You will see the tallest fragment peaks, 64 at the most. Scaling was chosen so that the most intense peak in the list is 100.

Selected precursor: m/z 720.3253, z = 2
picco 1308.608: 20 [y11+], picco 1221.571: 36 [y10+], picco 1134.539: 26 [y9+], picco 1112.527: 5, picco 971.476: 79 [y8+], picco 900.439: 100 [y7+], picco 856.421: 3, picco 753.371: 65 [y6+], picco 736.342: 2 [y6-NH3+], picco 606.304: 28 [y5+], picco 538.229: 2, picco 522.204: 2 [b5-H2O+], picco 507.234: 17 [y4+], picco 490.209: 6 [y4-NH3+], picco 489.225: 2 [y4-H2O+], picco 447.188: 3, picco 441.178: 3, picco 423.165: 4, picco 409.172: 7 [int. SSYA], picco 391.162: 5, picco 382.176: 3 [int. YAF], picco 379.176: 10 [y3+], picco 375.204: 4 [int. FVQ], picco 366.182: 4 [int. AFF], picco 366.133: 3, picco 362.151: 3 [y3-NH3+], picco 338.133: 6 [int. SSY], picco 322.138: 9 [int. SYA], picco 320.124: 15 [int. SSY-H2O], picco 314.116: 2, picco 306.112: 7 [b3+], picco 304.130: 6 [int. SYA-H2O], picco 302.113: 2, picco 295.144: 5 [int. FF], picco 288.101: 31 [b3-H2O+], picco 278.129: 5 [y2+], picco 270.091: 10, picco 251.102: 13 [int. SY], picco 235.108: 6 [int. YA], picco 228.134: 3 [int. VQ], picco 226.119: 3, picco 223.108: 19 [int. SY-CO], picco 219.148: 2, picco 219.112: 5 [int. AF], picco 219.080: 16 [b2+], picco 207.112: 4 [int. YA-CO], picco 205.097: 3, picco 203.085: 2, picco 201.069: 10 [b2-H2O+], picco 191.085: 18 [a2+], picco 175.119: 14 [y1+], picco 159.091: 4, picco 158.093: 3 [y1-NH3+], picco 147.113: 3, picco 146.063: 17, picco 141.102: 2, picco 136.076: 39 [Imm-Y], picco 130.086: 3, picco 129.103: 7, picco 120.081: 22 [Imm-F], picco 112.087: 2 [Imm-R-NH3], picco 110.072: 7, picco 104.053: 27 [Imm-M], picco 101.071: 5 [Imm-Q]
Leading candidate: MSSYAFFVQTCR (prob. 99%)
Modified residues: none
Chemical formula: C64H94N16O18S2
Explained intensity: 88%
Precursor neutral mass: 1438.636 Da
Order not shown by the fragments: none

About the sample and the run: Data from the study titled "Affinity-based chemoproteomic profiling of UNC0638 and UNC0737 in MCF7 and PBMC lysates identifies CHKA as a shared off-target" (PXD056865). Source species: Homo sapiens. Protein cleavage by trypsin. Which instrument? Q Exactive. Multiply charged fragments may be listed at their singly charged m/z, since the data were charge-deconvoluted.